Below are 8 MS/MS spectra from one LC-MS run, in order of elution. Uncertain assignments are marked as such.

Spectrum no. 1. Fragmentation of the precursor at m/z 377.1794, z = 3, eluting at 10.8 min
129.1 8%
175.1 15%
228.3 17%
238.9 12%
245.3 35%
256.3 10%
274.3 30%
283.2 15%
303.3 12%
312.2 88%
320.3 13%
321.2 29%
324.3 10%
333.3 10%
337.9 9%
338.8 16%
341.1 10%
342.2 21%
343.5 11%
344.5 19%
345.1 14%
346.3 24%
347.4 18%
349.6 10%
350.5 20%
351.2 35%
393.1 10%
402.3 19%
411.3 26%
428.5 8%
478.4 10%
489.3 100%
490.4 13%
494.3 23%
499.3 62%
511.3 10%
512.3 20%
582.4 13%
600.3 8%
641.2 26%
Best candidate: HTGDTESQVR [very high, 99%]
Modified residues: none; Precursor error: +0.4 ppm; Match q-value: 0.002; Measured neutral mass: 1128.516 Da; Order taken from the database: H1-D4
Marked peaks:
* 175.1 = y1
* 245.3 = y4++
* 274.3 = y2
* 312.2 = b6-H2O++
* 321.2 = b6++
* 351.2 = y6-H2O++
* 393.1 = b4-H2O
* 402.3 = y3
* 411.3 = b4
* 478.4 = b9++
* 489.3 = y4
* 490.4 = y4 isotope
* 512.3 = b5
* 600.3 = y5-H2O
* 641.2 = b6

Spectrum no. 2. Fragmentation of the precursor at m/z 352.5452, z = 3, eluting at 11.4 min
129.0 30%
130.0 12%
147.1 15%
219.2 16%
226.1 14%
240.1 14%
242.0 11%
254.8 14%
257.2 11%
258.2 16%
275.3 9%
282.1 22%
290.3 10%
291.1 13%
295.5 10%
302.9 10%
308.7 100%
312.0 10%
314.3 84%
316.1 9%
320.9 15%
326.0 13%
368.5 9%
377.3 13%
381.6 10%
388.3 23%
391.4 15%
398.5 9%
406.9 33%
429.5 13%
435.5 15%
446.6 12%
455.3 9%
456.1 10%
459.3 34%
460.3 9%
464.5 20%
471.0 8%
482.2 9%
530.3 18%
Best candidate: DKKGPAAIQK [very high, 99%]
Modified residues: none; Precursor error: +0.3 ppm; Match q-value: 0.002; Measured neutral mass: 1054.614 Da; Order taken from the database: K3-G4
Marked peaks:
* 147.1 = y1
* 226.1 = b2-H2O
* 258.2 = y2-NH3
* 275.3 = y2
* 314.3 = y6++
* 388.3 = y3
* 391.4 = b8++
* 406.9 = y8++
* 455.3 = b9++
* 459.3 = y4
* 460.3 = y4 isotope
* 471.0 = y9++
* 530.3 = y5

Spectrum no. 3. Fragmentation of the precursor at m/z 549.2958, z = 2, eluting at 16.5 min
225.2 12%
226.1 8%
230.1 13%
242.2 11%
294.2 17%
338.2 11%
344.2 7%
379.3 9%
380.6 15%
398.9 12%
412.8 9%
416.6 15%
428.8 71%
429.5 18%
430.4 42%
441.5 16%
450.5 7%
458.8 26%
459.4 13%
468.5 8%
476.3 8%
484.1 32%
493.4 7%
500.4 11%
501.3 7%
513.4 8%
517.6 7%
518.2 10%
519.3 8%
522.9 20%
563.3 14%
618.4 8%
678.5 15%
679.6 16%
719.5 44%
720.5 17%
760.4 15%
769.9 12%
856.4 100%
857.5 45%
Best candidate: LQHRPQVGY [very high, 99%]
Modified residues: none; Precursor error: -0.7 ppm; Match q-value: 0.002; Measured neutral mass: 1096.577 Da; Order taken from the database: L1-Q2, P5-Q6
Marked peaks:
* 225.2 = b2-NH3
* 242.2 = b2
* 338.2 = y3
* 379.3 = b3
* 428.8 = y7++
* 430.4 = b7++
* 458.8 = b8++
* 518.2 = b4-NH3
* 563.3 = y5
* 719.5 = y6
* 720.5 = y6 isotope
* 760.4 = b6
* 856.4 = y7
* 857.5 = y7 isotope

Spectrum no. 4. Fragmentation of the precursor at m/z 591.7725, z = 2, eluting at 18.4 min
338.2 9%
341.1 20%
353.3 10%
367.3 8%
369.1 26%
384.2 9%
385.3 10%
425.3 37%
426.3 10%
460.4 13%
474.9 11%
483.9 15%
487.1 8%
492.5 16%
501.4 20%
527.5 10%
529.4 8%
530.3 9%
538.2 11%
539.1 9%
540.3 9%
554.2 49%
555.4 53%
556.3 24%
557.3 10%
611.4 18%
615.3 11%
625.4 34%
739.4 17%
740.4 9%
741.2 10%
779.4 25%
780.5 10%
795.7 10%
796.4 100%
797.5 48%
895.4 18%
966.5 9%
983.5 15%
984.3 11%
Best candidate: ESAVGNAESRY [very high, 99%]
Modified residues: none; Precursor error: -0.7 ppm; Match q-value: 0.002; Measured neutral mass: 1181.530 Da; Order taken from the database: none
Marked peaks:
* 338.2 = y2
* 425.3 = y3
* 426.3 = y3 isotope
* 483.9 = y9++
* 501.4 = b10++
* 527.5 = y10++
* 530.3 = a6
* 554.2 = y4
* 625.4 = y5
* 739.4 = y6
* 779.4 = y7-NH3
* 780.5 = y7-NH3 isotope
* 796.4 = y7
* 797.5 = y7 isotope
* 895.4 = y8
* 966.5 = y9
* 983.5 = b10-H2O
* 984.3 = b10-H2O isotope

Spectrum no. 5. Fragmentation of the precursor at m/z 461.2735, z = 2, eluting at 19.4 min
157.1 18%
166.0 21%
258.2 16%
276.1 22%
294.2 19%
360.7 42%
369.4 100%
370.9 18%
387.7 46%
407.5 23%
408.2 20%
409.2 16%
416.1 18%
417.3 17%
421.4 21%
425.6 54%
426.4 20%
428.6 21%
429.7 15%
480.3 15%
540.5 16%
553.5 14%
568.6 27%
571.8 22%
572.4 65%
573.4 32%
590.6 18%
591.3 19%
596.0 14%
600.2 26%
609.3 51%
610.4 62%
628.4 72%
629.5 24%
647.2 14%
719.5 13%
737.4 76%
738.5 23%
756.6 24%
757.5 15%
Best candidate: ALKESVKF [very high, 99%]
Modified residues: none; Precursor error: -0.7 ppm; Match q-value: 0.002; Measured neutral mass: 920.532 Da; Order taken from the database: A1-L2, S5-V6
Marked peaks:
* 157.1 = a2
* 166.0 = y1
* 276.1 = y2-H2O
* 294.2 = y2
* 369.4 = y6++
* 480.3 = y4
* 591.3 = y5-H2O
* 609.3 = y5
* 610.4 = b6-H2O
* 628.4 = b6
* 629.5 = b6 isotope
* 737.4 = y6
* 738.5 = y6 isotope
* 756.6 = b7
* 757.5 = b7 isotope

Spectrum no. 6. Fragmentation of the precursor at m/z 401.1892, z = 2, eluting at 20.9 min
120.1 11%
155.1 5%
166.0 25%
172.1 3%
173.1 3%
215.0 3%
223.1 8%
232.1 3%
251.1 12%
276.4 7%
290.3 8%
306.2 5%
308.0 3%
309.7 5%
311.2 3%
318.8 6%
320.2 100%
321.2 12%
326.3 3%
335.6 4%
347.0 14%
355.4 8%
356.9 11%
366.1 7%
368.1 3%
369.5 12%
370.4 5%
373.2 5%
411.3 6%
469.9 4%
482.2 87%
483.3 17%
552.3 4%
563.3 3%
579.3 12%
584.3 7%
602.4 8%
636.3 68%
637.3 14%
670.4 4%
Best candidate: LHC[Carbamidomethyl]APGF [very high, 99%]
Modified residues: carbamidomethylation on C3; Precursor error: -0.1 ppm; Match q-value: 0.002; Measured neutral mass: 800.364 Da; Order taken from the database: L1-H2
Marked peaks:
* 120.1 = imm. F
* 166.0 = y1
* 223.1 = y2
* 251.1 = b2
* 320.2 = y3
* 373.2 = y4-H2O
* 411.3 = b3
* 482.2 = b4
* 483.3 = b4 isotope
* 579.3 = b5
* 636.3 = b6
* 637.3 = b6 isotope

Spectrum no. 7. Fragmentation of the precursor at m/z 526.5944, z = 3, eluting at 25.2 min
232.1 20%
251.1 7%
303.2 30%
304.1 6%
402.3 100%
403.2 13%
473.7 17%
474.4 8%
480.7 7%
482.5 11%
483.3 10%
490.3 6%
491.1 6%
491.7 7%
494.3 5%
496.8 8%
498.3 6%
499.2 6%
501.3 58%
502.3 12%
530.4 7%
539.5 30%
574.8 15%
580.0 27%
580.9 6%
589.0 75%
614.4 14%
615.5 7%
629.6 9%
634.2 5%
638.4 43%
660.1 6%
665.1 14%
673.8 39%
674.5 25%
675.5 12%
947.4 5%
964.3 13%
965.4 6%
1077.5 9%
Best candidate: QHFYDGSEIVVAGR [high, 90%]
Modified residues: none; Precursor error: -1.3 ppm; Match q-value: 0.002; Measured neutral mass: 1576.761 Da; Order taken from the database: Q1-E8, G13-R14
Marked peaks:
* 232.1 = y2
* 251.1 = y5++
* 303.2 = y3
* 402.3 = y4
* 403.2 = y4 isotope
* 473.7 = b8-H2O++
* 482.5 = b8++
* 501.3 = y5
* 502.3 = y5 isotope
* 530.4 = b9-H2O++
* 539.5 = b9++
* 580.0 = b10-H2O++
* 589.0 = b10++
* 614.4 = y6
* 615.5 = y6 isotope
* 629.6 = b11-H2O++
* 638.4 = b11++
* 665.1 = b12-H2O++
* 673.8 = b12++
* 947.4 = b8-NH3
* 964.3 = b8
* 965.4 = b8 isotope
* 1077.5 = b9

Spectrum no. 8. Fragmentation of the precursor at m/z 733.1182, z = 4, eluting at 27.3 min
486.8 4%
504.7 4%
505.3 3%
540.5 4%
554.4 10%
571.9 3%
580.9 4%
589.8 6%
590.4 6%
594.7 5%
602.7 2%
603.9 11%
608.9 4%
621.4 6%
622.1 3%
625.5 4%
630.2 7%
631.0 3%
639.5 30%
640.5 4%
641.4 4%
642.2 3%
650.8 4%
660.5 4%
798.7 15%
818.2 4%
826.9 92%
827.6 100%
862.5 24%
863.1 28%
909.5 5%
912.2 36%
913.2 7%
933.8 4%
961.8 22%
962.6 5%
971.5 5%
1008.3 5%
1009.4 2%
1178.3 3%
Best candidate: KPNHKDYYNC[Carbamidomethyl]SAMVSKAARQEKRF via the M+1 peak [very low, 30%]; else none of these [moderate, 70%]
Measured neutral mass: 2928.444 Da (M+1 peak)
Marked peaks:
* 580.9 = b9++
* 827.6 = b21+++

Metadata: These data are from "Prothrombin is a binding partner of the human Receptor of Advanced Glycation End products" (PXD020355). Material from Homo sapiens was analysed. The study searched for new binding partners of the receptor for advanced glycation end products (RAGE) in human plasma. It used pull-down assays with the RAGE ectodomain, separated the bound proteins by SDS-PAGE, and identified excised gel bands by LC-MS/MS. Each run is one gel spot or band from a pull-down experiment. The digestion used chymotrypsin. Fragmentation was carried out by CID, with LTQ Orbitrap as the instrument. Expect fragment mass errors of up to 0.5 m/z.